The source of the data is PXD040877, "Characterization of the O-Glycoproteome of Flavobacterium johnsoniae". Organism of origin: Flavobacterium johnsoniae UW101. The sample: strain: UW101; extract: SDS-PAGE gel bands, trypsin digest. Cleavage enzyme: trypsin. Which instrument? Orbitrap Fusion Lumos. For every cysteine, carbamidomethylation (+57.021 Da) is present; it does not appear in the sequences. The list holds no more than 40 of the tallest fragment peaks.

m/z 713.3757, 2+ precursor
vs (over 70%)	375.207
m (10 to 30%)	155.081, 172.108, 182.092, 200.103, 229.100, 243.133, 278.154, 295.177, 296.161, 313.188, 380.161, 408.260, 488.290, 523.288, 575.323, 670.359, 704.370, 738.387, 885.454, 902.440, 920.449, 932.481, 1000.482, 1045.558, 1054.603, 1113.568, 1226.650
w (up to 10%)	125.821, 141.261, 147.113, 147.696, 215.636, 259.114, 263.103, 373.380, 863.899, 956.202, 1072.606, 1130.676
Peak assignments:
y1: 147.113
a2: 172.108
b2-H2O: 182.092
b2: 200.103
int(PM): 229.100
int(DF): 263.103
y2: 278.154
b3-H2O: 295.177
b3-NH3: 296.161
b3: 313.188
y3: 375.207
b4-H2O: 408.260
y4: 488.290
b5-H2O: 523.288
y5: 575.323
b6-H2O: 670.359
prec-H2O++: 704.370
y6: 738.387
y7: 885.454
b8-H2O: 920.449
y8: 1000.482
y9: 1113.568
y10: 1226.650
Potential peptides:
1) QALLDFYSLPMK, probability 99%
Elemental formula: C67H104N14O18S; Precursor error: -0.4 ppm; Explained intensity: 74%; Backbone bonds with an ion: 10 of 11; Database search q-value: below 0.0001; Source protein: 3-deoxy-manno-octulosonate cytidylyltransferase (kdsB, A5FBA3); Position in protein: 185-196; Taxon: Flavobacterium johnsoniae; Precursor neutral mass: 1424.737 Da; Order not shown by the fragments: Q1-A2